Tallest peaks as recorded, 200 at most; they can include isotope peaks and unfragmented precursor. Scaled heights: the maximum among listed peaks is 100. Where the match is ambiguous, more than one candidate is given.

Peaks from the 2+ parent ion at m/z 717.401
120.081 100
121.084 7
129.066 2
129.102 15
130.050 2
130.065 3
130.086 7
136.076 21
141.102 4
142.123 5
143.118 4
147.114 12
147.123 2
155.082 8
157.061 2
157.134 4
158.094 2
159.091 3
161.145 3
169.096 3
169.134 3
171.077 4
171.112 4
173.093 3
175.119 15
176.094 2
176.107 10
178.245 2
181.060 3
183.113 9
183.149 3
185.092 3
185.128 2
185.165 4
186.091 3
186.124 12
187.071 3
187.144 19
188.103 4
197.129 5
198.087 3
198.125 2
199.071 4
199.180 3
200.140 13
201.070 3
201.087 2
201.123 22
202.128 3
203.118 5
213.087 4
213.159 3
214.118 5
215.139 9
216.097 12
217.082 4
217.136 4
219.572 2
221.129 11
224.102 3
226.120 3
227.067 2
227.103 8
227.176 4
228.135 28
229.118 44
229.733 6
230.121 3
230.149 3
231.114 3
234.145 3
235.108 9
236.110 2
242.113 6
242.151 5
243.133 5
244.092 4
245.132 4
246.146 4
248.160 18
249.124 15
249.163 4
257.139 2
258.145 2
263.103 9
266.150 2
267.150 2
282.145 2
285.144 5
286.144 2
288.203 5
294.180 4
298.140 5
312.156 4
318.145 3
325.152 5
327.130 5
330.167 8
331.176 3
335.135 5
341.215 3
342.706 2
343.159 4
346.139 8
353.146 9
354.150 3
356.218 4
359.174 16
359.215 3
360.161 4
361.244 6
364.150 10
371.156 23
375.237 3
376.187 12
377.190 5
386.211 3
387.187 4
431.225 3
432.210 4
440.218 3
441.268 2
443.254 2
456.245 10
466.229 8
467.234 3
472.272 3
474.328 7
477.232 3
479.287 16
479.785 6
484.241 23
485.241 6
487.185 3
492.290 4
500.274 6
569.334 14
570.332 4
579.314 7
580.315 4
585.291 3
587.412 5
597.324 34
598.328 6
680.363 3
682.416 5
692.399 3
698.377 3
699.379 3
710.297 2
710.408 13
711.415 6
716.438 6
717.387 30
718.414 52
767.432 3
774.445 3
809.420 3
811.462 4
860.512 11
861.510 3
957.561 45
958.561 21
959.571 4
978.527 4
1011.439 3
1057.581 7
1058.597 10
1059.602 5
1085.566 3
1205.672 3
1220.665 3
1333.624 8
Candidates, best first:
1. IDFTPGSELLITK 0.99
Formula: C66H108N14O21 | Calculated monoisotopic mass: 1432.7813 Da | Share of listed intensity explained: 43% | Backbone bonds with an ion: 9 of 12 | Observed mass: 1432.787 Da | Termini: one end was not made by the enzyme | Stretches of unproven order: I1-D2, G6-E8
Ion assignments: 120.081 imm(F); 957.561 y9; 229.118 b2; 597.324 PGSELL internal; 484.241 PGSEL internal; 371.156 PGSE internal; 201.123 a2; 958.561 y9 isotope; 248.160 y2; 479.287 y9^2+; 129.102 y1-H2O; 147.114 y1; 376.187 b3; 860.512 y8; 364.150 DFT internal; 1058.597 y10; 330.167 SEL internal; 346.139 DFT-H2O internal; 121.084 imm(F) isotope; 130.086 y1-NH3; 474.328 y4; 598.328 PGSELL internal isotope; 479.785 y9^2+ isotope; 361.244 y3; 242.113 PGS internal; 485.241 PGSEL internal isotope; 587.412 y5; 1059.602 y10 isotope; 377.190 b3 isotope; 387.187 GSEL internal; 959.571 y9 2nd isotope; 312.156 SEL-H2O internal; 356.218 ELL internal; 343.159 TPGS internal; 249.163 y2 isotope; 230.149 y2-H2O; 230.121 b2 isotope; 1205.672 y11; 477.232 b4; 202.128 a2 isotope; 224.102 PGS-H2O internal; 861.510 y8 isotope

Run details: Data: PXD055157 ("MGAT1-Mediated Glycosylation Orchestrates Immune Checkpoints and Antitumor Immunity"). The material is from Homo sapiens. The sample: strain: MDA-MB-468; material: cell lysate; extract: anti-Flag immunopurification, on-bead digest. The proteins were cleaved with trypsin. Spectra from Q Exactive Plus, fragmentation method HCD.